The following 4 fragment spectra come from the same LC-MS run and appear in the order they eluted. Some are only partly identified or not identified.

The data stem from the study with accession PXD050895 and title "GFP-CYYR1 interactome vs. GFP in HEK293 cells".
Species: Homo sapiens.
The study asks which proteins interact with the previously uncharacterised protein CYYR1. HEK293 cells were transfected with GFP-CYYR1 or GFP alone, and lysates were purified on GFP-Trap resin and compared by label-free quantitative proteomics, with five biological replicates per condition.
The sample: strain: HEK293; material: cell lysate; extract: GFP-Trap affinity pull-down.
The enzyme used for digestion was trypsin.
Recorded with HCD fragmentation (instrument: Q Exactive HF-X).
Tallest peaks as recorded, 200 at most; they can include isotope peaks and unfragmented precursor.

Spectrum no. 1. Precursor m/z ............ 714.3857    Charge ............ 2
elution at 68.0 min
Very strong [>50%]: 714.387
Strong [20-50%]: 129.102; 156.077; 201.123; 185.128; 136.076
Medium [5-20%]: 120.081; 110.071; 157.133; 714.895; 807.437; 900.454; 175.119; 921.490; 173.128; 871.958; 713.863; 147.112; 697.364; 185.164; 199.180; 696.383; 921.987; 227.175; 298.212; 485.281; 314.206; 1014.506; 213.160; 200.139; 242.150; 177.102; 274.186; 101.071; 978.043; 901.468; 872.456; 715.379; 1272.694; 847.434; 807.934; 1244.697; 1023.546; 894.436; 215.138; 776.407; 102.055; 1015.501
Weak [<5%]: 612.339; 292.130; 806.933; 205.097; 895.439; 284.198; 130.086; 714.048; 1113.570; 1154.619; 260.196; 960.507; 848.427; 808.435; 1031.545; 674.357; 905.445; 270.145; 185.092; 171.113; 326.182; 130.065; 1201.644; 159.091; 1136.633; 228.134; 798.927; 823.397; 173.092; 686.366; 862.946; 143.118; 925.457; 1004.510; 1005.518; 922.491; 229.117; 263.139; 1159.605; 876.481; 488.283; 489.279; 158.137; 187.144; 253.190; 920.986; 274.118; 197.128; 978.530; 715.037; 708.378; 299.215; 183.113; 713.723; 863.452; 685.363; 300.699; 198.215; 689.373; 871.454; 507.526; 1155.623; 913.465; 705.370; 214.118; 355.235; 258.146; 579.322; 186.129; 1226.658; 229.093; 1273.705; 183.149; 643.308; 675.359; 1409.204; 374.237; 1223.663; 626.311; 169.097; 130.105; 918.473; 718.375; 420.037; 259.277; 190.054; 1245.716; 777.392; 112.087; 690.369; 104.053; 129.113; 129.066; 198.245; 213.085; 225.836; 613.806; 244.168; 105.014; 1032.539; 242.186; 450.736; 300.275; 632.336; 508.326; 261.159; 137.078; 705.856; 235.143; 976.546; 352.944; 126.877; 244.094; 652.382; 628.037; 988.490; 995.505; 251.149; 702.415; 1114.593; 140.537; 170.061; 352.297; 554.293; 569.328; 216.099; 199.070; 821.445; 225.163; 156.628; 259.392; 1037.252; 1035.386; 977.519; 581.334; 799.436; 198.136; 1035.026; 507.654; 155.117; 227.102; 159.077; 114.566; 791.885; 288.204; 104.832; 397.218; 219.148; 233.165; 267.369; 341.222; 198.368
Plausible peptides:
1. GFSLEELRVAGIH (0.70)
What each peak is:
| m/z | ion |
|---|---|
| 714.39 | p++ |
| 156.08 | y1 |
| 120.08 | Imm-F |
| 110.07 | Imm-H |
| 714.90 | p++ isotope |
| 177.10 | a2 |
| 1272.69 | b12 |
| 1244.70 | a12 |
| 1023.55 | y9 |
| 102.06 | Imm-E |
| 612.34 | y11++ |
| 292.13 | b3 |
| 205.10 | b2 |
| 1031.55 | b9 |
| 326.18 | y3 |
| 1136.63 | y10 |
| 1159.61 | b11 |
| 274.12 | b3-H2O |
| 705.37 | p-H2O++ |
| 1273.71 | b12 isotope |
| 1223.66 | y11 |
| 112.09 | Imm-R-NH3 |
| 129.11 | Imm-R |
| 652.38 | y6 |
| 251.15 | y2-H2O |
| 397.22 | y4 |

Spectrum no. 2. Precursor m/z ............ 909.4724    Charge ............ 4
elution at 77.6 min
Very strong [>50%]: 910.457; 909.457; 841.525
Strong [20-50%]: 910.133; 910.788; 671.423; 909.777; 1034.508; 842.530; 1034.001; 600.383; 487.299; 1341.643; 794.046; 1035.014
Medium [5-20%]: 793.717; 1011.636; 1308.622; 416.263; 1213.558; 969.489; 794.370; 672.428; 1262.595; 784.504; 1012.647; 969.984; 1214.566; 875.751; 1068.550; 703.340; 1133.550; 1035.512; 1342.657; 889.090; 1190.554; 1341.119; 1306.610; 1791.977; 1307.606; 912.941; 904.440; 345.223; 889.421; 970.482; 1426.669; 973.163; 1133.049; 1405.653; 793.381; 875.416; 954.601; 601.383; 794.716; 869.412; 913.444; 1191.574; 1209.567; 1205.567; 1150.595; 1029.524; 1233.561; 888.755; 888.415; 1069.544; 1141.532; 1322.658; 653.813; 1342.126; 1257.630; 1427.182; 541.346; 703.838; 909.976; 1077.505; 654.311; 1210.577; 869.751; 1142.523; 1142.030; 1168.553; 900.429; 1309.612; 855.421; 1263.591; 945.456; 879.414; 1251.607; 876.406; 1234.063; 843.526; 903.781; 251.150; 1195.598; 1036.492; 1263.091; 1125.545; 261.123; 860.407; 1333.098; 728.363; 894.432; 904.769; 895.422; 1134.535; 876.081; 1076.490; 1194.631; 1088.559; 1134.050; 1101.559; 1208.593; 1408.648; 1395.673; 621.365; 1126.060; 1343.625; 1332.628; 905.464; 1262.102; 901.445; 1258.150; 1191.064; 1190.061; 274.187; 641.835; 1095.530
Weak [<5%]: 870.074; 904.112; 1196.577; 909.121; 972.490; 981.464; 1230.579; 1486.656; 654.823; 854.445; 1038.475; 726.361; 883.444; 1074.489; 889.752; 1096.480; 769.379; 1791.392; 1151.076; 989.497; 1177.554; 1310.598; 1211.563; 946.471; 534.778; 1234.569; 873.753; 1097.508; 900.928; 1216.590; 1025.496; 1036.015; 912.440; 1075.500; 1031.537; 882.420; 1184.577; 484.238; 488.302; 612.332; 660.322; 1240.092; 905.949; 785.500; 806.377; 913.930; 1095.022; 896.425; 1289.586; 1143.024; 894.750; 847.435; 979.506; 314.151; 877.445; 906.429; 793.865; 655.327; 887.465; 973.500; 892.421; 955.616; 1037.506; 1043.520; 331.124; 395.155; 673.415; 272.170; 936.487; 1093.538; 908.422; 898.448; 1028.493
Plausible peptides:
1. MIED(-18.01)AERDGTLKPGDTIIEPTSGNTGIGLALAAAVR (0.10)
2. MIEDAERD(-18.01)GTLKPGDTIIEPTSGNTGIGLALAAAVR (0.10)
3. MIE(-18.01)DAERDGTLKPGDTIIEPTSGNTGIGLALAAAVR (0.05)
4. MIEDAE(-18.01)RDGTLKPGDTIIEPTSGNTGIGLALAAAVR (0.05)
Too few site-determining ions to place the modification firmly.
What each peak is (best match):
| m/z | ion |
|---|---|
| 841.53 | y9 |
| 671.42 | y7 |
| 1034.51 | b19++ isotope |
| 842.53 | y9 isotope |
| 1034.00 | b19++ |
| 600.38 | y6 |
| 487.30 | y5 |
| 1341.64 | b12 |
| 1035.01 | b19++ 2nd isotope |
| 1011.64 | y11 |
| 416.26 | y4 |
| 1213.56 | b11 |
| 969.49 | b18++ |
| 672.43 | y7 isotope |
| 1262.60 | b24++ isotope |
| 784.50 | y8 |
| 1012.65 | y11 isotope |
| 969.98 | b18++ isotope |
| 1214.57 | b11 isotope |
| 875.75 | b25+++ isotope |
| 1133.55 | b21++ isotope |
| 1035.51 | b19++ 3rd isotope |
| 1342.66 | b12 isotope |
| 1341.12 | b26++ |
| 912.94 | b17++ |
| 904.44 | b17-NH3++ |
| 345.22 | y3 |
| 970.48 | b18++ 2nd isotope |
| 1133.05 | b21++ |
| 875.42 | b25+++ |
| 954.60 | y10 |
| 601.38 | y6 isotope |
| 913.44 | b17++ isotope |
| 1263.59 | b24++ 3rd isotope |
| 843.53 | y9 2nd isotope |
| 1263.09 | b24++ 2nd isotope |
| 894.43 | b26+++ |
| 876.08 | b25+++ 2nd isotope |
| 1134.05 | b21++ 2nd isotope |
| 1332.63 | b26-NH3++ |
| 1262.10 | b24++ |
| 274.19 | y2 |
| 1196.58 | b23-NH3++ |
| 1025.50 | b19-NH3++ |
| 484.24 | internal PGDTI |
| 488.30 | y5 isotope |

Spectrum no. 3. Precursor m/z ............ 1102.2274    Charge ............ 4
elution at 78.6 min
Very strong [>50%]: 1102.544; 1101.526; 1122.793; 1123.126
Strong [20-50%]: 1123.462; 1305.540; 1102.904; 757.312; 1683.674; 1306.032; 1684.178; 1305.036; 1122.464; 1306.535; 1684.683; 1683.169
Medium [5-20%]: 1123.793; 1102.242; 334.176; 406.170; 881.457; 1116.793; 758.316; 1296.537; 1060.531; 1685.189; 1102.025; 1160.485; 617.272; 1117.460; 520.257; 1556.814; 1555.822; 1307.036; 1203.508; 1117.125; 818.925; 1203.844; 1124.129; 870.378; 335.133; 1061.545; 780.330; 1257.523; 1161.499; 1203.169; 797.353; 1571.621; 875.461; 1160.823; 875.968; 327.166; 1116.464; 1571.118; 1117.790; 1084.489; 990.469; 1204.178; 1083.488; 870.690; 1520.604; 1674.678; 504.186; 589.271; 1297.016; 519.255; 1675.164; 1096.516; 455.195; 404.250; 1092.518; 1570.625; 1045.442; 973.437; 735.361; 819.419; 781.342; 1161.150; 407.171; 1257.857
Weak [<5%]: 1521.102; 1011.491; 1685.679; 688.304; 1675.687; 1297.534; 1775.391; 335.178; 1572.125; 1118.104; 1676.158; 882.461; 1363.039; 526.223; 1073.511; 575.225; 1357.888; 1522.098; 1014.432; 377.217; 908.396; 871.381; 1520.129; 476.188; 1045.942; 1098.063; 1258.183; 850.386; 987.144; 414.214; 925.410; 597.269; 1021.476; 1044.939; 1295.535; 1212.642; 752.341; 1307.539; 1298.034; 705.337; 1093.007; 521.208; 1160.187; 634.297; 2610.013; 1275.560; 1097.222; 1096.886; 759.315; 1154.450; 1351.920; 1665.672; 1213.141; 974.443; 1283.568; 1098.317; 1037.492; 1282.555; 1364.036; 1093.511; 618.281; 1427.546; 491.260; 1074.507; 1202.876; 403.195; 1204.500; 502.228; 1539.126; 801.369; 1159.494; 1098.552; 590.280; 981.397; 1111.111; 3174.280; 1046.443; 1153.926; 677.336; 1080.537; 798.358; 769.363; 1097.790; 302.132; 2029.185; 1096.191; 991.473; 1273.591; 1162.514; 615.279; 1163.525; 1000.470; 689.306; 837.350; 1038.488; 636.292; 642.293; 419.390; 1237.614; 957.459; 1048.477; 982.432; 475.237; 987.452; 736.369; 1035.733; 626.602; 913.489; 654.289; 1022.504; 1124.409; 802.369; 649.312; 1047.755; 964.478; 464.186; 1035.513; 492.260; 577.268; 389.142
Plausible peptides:
1. GYIWNYGAIPQTWEDPGHNDKHTGCCGDNDPIDVCEIGSK at M+1 (0.55)
2. GYIWNYGAIPQ(+0.98)TWEDPGHNDKHTGCCGDNDPIDVCEIGSK (0.25)
A deamidated peptide is hard to tell from a heavier isotope of the unmodified one.
What each peak is (best match):
| m/z | ion |
|---|---|
| 334.18 | b3 |
| 1060.53 | y10 |
| 1160.49 | y22++ |
| 617.27 | b5-NH3 |
| 520.26 | b4 |
| 780.33 | b6-NH3 |
| 1257.52 | y24++ |
| 797.35 | b6 |
| 404.25 | y4 |
| 735.36 | y7 |
| 335.18 | b3 isotope |
| 1357.89 | y37+++ |
| 1014.43 | y28+++ |
| 908.40 | b8-NH3 |
| 850.39 | y8 |
| 925.41 | b8 |
| 1021.48 | b9-NH3 |
| 634.30 | b5 |
| 618.28 | b5-NH3 isotope |
| 798.36 | b6 isotope |
| 769.36 | a6 |
| 837.35 | b7-NH3 |
| 636.29 | y6 |
| 736.37 | y7 isotope |
| 492.26 | a4 |

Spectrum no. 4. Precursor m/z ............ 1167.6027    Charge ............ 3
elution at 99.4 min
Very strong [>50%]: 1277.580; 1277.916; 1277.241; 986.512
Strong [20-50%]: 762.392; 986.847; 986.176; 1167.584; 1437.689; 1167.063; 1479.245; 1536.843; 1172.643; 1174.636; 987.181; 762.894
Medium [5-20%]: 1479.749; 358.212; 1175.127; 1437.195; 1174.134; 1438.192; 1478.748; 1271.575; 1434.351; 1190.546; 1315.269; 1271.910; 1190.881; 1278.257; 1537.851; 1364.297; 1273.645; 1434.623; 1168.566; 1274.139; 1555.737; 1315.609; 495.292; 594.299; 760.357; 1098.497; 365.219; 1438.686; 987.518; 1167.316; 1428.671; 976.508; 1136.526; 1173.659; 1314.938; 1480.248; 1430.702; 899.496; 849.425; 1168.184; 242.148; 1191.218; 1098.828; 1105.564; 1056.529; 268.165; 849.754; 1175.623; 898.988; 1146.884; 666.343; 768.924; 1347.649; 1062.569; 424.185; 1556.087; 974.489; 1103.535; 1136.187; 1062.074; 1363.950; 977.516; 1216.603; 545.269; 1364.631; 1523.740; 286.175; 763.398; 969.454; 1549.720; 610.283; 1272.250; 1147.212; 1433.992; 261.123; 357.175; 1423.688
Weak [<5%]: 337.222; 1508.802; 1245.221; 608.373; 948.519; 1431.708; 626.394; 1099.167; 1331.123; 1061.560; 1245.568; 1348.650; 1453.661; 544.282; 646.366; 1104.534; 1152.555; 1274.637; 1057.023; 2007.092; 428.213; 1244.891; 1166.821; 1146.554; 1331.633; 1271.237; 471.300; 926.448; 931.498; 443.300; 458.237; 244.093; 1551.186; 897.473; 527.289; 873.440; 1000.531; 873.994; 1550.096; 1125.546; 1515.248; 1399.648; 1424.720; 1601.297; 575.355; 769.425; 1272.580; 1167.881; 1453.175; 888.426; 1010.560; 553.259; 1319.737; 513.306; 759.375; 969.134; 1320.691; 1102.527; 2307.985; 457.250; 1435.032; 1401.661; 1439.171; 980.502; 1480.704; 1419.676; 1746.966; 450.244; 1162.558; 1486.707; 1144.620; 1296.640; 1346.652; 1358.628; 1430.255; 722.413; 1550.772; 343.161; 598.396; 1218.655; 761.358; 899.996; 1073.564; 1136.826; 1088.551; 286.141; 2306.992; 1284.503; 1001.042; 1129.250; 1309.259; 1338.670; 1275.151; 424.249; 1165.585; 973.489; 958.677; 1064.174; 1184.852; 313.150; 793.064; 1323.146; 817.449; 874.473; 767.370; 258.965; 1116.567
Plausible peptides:
1. AITIAGVPQSVTECVKQICLVMLETLSQ(+0.98)SPQGR (0.65)
2. AITIAGVPQSVTECVKQICLVMLETLSQSPQ(+0.98)GR (0.20)
Too few site-determining ions to place the modification firmly.
What each peak is (best match):
| m/z | ion |
|---|---|
| 1479.25 | y27-H2O++ isotope |
| 1479.75 | y27-H2O++ 2nd isotope |
| 1478.75 | y27-H2O++ |
| 1273.65 | y23-NH3++ |
| 1274.14 | y23-NH3++ isotope |
| 760.36 | y7 |
| 1480.25 | y27-H2O++ 3rd isotope |
| 268.17 | b3-H2O |
| 1347.65 | y12 |
| 974.49 | y9 |
| 1103.54 | y10 |
| 1216.60 | y11 |
| 286.18 | b3 |
| 608.37 | b7-H2O |
| 1348.65 | y12 isotope |
| 544.28 | y5 |
| 1104.53 | y10 isotope |
| 1274.64 | y23-NH3++ 2nd isotope |
| 873.44 | y8 |
| 457.25 | y4 |
| 761.36 | y7 isotope |